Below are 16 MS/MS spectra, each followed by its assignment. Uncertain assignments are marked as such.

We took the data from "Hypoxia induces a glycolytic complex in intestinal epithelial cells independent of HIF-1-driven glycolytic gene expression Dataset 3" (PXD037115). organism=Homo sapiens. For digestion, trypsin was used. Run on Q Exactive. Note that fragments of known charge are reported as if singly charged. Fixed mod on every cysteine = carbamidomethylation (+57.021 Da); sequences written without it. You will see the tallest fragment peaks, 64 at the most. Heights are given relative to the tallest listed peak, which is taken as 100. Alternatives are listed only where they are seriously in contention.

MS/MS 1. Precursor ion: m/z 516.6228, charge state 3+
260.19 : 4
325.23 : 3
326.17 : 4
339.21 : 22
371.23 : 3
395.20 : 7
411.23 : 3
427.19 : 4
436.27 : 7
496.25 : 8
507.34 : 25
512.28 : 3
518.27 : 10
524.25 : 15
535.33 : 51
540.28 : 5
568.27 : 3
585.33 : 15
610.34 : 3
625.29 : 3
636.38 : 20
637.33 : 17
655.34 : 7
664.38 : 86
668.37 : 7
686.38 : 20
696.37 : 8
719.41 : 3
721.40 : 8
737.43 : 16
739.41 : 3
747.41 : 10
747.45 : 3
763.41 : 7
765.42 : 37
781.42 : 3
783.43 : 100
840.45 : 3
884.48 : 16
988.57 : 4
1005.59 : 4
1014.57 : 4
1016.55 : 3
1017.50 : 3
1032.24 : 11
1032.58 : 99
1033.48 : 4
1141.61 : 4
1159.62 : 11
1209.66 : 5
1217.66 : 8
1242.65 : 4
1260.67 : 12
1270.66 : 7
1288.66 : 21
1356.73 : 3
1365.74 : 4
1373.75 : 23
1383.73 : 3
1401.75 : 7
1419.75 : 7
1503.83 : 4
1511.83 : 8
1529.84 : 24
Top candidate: unknown
Observed mass: 1546.847 Da

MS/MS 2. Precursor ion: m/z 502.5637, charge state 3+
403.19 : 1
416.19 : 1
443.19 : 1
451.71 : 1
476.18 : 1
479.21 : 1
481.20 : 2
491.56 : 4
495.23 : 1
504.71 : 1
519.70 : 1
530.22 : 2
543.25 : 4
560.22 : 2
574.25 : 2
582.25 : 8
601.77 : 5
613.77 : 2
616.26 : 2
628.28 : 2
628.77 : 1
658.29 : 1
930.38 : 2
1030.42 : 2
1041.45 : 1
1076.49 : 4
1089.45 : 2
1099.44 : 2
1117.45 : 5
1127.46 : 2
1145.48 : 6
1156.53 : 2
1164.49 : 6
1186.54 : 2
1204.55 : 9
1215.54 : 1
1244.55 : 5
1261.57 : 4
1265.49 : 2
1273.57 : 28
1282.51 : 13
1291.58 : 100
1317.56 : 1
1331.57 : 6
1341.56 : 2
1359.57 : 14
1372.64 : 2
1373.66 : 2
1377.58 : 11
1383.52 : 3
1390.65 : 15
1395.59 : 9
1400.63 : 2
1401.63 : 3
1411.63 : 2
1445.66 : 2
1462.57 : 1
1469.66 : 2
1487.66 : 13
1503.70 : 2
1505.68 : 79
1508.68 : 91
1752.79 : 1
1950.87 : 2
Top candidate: DVSQSSISFQIEK + a calcium ion in place of two protons (+37.947 Da) (site open) [0.90]
Observed mass: 1504.669 Da
Ion assignments:
1076.49 → y9
1186.54 → y10-H2O
1204.55 → y10
1273.57 → y11-H2O
1291.58 → y11
1331.57 → a12
1341.56 → b12-H2O
1359.57 → b12
1372.64 → y12-H2O
1390.65 → y12
1505.68 → prec

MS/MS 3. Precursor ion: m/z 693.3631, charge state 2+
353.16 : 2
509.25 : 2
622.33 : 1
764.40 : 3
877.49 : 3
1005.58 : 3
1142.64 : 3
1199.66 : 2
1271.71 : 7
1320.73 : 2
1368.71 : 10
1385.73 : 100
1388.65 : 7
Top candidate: DAGHKLNFAVASR [0.90]
Precursor mass error: -6.9 ppm
Matched intensity: 81%
Observed mass: 1384.712 Da
Peptide ends: one end was not made by the enzyme
Ion assignments:
509.25 → b5
622.33 → b6
764.40 → y7
877.49 → y8
1005.58 → y9
1142.64 → y10
1199.66 → y11
1385.73 → prec

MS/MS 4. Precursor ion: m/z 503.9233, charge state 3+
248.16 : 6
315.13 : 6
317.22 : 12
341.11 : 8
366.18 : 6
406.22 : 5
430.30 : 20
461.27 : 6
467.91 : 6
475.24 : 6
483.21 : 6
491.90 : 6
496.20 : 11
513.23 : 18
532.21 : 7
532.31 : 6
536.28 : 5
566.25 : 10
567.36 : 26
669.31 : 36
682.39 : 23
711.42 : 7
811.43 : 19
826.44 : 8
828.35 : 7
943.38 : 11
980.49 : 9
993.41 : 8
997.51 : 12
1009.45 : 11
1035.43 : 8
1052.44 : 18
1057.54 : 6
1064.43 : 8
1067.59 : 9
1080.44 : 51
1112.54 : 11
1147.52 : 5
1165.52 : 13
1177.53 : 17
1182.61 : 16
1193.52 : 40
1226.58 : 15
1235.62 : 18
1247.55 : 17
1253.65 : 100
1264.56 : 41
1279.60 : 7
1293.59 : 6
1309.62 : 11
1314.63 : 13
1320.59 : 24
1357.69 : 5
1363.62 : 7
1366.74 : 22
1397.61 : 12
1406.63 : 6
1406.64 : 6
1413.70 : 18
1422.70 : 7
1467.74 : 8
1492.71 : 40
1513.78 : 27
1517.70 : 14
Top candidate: MPPGRGGRPM[+15.9949]PPSR as its M+1 isotope [0.35]
Observed mass: 1508.748 Da (M+1 peak)
Ion assignments: -

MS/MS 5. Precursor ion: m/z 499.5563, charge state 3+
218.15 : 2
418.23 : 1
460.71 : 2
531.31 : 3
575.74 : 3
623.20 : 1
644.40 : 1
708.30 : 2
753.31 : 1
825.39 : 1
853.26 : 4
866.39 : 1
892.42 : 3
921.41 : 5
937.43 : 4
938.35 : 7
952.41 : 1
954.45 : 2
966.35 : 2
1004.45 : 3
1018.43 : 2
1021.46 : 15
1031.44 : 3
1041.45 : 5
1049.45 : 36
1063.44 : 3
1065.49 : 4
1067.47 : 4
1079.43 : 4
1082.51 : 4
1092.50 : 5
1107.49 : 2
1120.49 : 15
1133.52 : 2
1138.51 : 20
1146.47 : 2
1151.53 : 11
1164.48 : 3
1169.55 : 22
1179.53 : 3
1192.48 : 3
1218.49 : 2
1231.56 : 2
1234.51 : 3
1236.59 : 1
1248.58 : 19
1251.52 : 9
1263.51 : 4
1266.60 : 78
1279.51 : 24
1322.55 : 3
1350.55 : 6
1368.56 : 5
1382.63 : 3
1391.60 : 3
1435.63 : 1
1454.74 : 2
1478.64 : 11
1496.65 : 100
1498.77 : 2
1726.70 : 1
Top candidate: unassigned
Observed mass: 1495.647 Da

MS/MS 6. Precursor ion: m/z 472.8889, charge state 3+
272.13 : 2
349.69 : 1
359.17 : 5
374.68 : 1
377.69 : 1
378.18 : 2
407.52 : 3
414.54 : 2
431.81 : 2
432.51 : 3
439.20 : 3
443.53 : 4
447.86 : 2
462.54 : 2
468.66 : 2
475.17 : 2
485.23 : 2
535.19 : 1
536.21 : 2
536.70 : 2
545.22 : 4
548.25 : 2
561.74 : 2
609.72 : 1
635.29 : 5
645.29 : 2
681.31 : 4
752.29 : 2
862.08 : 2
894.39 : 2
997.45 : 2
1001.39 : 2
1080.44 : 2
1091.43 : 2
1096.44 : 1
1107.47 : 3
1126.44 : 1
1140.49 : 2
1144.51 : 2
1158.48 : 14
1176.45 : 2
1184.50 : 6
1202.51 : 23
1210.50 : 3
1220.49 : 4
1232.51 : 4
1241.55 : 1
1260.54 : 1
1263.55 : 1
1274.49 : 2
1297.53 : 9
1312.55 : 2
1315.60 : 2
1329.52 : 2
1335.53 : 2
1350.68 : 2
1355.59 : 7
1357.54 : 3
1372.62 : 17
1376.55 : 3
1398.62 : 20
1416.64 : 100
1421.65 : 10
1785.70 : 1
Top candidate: TIISLDTSQMNR, carrying a calcium ion in place of two protons (+37.947 Da) at an undetermined site [0.90]
Observed mass: 1415.645 Da
Ion assignments:
439.20 → y11+++
536.21 → y9-H2O++
536.70 → y9-NH3++
545.22 → y9++
635.29 → y5
681.31 → b6
997.45 → b9
1184.50 → y10-H2O
1202.51 → y10
1315.60 → y11
1416.64 → prec

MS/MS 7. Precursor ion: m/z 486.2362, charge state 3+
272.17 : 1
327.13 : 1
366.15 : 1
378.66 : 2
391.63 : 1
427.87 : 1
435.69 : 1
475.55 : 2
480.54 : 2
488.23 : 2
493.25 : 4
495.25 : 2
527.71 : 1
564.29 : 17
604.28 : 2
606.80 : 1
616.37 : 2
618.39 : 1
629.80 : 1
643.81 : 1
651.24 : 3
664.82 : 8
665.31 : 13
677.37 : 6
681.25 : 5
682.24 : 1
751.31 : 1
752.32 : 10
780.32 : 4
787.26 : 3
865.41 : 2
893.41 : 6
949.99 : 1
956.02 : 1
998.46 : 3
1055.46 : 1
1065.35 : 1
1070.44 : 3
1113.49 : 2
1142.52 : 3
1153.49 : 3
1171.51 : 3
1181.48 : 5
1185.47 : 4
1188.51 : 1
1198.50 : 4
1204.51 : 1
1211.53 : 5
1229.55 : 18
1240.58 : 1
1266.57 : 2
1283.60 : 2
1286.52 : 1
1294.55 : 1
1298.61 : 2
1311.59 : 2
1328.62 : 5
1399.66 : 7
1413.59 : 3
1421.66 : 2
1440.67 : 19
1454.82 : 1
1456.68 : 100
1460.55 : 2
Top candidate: GAVSAEQVIAGFNR with a potassium ion in place of a proton (+37.956 Da); the site is not settled [0.90]
Observed mass: 1455.687 Da
Ion assignments:
493.25 → y4
564.29 → y5
664.82 → y12++
665.31 → y12++ M+1
677.37 → y6
681.25 → b7
780.32 → b8
865.41 → a9
893.41 → b9
1142.52 → y10
1229.55 → y11
1311.59 → y12-NH3
1328.62 → y12
1399.66 → y13
1456.68 → prec

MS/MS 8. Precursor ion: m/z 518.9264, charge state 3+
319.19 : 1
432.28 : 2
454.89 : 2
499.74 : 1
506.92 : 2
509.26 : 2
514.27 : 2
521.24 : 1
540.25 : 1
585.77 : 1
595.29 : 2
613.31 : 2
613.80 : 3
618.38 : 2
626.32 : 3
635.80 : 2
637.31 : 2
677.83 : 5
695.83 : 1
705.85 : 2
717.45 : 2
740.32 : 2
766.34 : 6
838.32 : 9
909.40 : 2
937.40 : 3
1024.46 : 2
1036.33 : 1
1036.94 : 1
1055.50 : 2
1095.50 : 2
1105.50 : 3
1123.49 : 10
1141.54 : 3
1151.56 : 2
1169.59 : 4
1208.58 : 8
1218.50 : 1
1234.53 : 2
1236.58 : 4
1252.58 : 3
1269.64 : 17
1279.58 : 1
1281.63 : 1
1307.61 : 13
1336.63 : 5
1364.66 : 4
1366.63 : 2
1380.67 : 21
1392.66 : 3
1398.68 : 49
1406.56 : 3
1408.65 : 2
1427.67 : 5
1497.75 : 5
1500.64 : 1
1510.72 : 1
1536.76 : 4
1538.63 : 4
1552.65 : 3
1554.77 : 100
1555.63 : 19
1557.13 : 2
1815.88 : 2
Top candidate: GVETIANDVVSLATK with a calcium ion in place of two protons (+37.947 Da); the site is not settled [0.90]
Observed mass: 1553.757 Da
Ion assignments:
319.19 → y3
432.28 → y4
618.38 → y6
626.32 → y12-H2O++
717.45 → y7
838.32 → b8
909.40 → a9
937.40 → b9
1055.50 → y10
1095.50 → a11
1105.50 → b11-H2O
1123.49 → b11
1151.56 → y11-NH3
1208.58 → a12
1236.58 → b12
1269.64 → y12
1307.61 → b13
1380.67 → y13-H2O
1398.68 → y13
1408.65 → b14
1497.75 → y14
1554.77 → prec

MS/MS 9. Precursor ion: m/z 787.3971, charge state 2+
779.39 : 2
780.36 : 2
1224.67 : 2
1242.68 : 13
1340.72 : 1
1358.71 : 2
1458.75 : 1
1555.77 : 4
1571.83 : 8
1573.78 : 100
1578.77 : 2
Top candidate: DTDPHTNTGYVIIK [0.60]
Observed mass: 1572.780 Da
Ion assignments:
1224.67 → y11-H2O
1242.68 → y11
1458.75 → y13
1573.78 → prec

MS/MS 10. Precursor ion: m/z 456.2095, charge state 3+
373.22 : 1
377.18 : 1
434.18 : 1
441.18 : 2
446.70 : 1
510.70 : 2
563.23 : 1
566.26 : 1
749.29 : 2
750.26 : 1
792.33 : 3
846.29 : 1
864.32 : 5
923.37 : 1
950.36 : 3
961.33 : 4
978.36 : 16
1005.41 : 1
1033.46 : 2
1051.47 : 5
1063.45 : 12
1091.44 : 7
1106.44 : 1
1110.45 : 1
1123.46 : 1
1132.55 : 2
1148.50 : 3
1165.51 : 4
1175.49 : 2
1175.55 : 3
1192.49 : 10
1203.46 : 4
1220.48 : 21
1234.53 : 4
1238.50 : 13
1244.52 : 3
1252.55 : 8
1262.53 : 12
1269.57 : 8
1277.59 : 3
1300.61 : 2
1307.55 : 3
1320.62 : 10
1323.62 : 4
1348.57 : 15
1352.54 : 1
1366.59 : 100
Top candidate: NSNPALNDNLEK and a potassium ion in place of a proton (+37.956 Da), position not fixed by the fragments [0.90]
Observed mass: 1365.607 Da
Ion assignments:
864.32 → b8
950.36 → a9
961.33 → b9-NH3
978.36 → b9
1033.46 → y9-H2O
1051.47 → y9
1063.45 → a10
1091.44 → b10
1165.51 → y10
1192.49 → a11
1203.46 → b11-NH3
1220.48 → b11
1234.53 → y11-H2O
1252.55 → y11
1366.59 → prec

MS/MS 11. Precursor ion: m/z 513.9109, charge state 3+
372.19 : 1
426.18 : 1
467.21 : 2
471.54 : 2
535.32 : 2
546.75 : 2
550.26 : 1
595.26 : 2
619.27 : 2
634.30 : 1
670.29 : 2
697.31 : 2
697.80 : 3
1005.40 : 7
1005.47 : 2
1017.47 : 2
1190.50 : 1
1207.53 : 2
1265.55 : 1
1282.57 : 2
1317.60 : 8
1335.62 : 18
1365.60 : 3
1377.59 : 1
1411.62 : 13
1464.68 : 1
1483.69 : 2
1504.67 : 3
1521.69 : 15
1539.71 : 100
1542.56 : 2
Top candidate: GFKDQIYDIFQK, carrying a calcium ion in place of two protons (+37.947 Da) at an undetermined site [0.90]
Observed mass: 1538.711 Da
Ion assignments:
372.19 → int(KDQ)
426.18 → y6++
535.32 → y4
546.75 → y8++
595.26 → y9-H2O++
670.29 → y5-H2O
697.31 → b11++
1005.40 → b8
1190.50 → y9-NH3
1207.53 → y9
1265.55 → b10
1317.60 → y10-H2O
1335.62 → y10
1464.68 → y11-H2O
1539.71 → prec

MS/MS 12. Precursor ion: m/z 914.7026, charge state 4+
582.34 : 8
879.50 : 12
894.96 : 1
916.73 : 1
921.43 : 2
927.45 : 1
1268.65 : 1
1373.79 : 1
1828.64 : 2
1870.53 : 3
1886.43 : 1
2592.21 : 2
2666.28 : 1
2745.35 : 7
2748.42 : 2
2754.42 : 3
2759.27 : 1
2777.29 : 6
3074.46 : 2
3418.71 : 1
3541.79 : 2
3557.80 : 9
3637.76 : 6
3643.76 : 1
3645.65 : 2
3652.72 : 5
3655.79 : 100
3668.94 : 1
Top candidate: HTFS[+79.9663]GVASVESSSGEAFHVGKTPIVGQPSIPGGPVR [0.10]; HTFSGVAS[+79.9663]VESSSGEAFHVGKTPIVGQPSIPGGPVR [0.10]; HTFSGVASVES[+79.9663]SSGEAFHVGKTPIVGQPSIPGGPVR [0.10]; HTFSGVASVESS[+79.9663]SGEAFHVGKTPIVGQPSIPGGPVR [0.10]
The fragments leave the site open.
Observed mass: 3654.781 Da
Ion assignments, taking the likeliest candidate:
582.34 → y6
879.50 → y9
1373.79 → y14
2592.21 → b25
2759.27 → b27-H2O
2777.29 → b27
3074.46 → b30
3655.79 → prec

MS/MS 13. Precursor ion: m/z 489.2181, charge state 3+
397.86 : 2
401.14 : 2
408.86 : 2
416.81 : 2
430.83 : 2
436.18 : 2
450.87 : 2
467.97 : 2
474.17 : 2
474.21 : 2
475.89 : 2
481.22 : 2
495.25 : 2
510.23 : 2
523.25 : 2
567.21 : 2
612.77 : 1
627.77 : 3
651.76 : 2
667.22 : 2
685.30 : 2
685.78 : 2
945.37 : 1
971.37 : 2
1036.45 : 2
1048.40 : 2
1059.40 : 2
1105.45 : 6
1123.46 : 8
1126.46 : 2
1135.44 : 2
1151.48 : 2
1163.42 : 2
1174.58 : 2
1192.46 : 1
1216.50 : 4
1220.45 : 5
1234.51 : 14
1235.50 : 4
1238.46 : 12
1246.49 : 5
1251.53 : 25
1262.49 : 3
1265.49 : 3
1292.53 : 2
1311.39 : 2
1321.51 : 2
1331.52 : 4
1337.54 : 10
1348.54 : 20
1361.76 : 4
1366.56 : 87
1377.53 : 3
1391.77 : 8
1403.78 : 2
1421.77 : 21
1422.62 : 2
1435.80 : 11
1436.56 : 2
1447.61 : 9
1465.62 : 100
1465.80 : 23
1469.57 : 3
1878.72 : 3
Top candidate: VDQSAVGFEYQGK plus a potassium ion in place of a proton (+37.956 Da), site not determined [0.85]
Observed mass: 1464.632 Da
Ion assignments:
474.21 → y8-H2O++
495.25 → y4
971.37 → b9
1036.45 → y9
1105.45 → y10-H2O
1123.46 → y10
1234.51 → y11-NH3
1251.53 → y11
1262.49 → b11
1348.54 → y12-H2O
1366.56 → y12
1465.62 → prec

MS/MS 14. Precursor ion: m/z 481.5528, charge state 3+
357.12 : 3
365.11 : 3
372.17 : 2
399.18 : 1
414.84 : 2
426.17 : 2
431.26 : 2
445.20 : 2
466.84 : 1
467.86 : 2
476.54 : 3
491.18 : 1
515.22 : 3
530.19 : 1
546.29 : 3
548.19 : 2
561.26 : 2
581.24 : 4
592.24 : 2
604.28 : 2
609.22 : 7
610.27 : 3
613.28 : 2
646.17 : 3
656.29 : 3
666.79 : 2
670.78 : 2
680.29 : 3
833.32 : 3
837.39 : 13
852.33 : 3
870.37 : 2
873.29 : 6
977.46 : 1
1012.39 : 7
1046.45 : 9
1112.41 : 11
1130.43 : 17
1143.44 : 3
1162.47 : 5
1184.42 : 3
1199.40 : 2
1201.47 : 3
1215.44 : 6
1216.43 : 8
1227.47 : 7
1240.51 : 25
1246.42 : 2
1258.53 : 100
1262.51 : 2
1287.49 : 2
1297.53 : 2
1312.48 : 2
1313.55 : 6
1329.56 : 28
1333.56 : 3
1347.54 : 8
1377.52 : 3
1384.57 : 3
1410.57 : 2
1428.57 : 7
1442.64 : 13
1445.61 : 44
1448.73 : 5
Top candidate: LAPDYDALDVANK and a calcium ion in place of two protons (+37.947 Da), position not fixed by the fragments [0.90]
Observed mass: 1441.637 Da
Ion assignments:
515.22 → y9-NH3++
546.29 → y5
581.24 → y10++
656.29 → y12-H2O++
1012.39 → b9
1046.45 → y9
1240.51 → y11-H2O
1258.53 → y11
1329.56 → y12
1442.64 → prec

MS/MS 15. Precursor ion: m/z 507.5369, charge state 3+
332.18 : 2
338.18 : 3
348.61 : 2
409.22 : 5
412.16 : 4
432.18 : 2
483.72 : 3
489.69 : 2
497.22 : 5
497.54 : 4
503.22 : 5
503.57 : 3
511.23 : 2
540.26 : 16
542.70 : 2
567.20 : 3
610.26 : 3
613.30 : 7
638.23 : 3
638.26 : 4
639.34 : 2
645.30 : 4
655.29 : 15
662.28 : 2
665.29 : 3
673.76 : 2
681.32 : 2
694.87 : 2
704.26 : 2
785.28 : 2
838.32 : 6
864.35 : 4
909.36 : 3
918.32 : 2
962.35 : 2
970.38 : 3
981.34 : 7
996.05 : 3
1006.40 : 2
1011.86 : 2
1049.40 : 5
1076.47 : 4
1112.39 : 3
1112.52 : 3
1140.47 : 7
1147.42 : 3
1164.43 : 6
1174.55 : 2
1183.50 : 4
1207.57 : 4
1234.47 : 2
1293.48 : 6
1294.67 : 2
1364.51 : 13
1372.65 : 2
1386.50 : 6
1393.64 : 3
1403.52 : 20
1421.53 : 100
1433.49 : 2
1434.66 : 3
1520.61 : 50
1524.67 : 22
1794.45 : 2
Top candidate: VGAEDADGIDMAYR + a calcium ion in place of two protons (+37.947 Da) (site open) [0.90]
Observed mass: 1519.589 Da
Ion assignments:
338.18 → y2
409.22 → y3
489.69 → y8++
540.26 → y4
638.23 → y11-H2O++
638.26 → y5-NH3
655.29 → y5
673.76 → y12-H2O++
981.34 → b10
1049.40 → y9
1112.39 → b11
1147.42 → y10-NH3
1164.43 → y10
1293.48 → y11
1364.51 → y12
1403.52 → y13-H2O
1421.53 → y13

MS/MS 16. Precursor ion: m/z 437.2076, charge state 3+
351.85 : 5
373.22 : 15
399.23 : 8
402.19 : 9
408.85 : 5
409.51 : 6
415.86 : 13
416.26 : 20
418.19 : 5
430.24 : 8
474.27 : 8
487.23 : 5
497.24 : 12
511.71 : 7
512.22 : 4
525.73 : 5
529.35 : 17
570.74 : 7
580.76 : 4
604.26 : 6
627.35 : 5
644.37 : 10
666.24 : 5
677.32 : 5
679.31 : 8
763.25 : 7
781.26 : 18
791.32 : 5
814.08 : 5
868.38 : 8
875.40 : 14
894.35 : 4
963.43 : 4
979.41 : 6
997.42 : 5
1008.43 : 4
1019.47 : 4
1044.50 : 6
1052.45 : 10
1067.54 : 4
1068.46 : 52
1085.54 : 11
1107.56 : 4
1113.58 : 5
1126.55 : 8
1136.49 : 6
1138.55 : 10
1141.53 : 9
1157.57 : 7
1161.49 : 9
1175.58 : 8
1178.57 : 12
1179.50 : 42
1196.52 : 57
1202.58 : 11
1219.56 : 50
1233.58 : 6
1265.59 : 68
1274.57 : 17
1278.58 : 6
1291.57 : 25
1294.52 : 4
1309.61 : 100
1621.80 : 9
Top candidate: LQAEADDLQIR, carrying a calcium ion in place of two protons (+37.947 Da) at an undetermined site [0.90]
Observed mass: 1308.601 Da
Ion assignments:
399.23 → y3-NH3
416.26 → y3
525.73 → y9-H2O++
529.35 → y4
627.35 → y5-NH3
644.37 → y5
666.24 → b6
763.25 → b7-H2O
781.26 → b7
868.38 → y7
894.35 → b8
979.41 → y8-H2O
997.42 → y8
1068.46 → y9
1179.50 → y10-NH3
1196.52 → y10
1309.61 → prec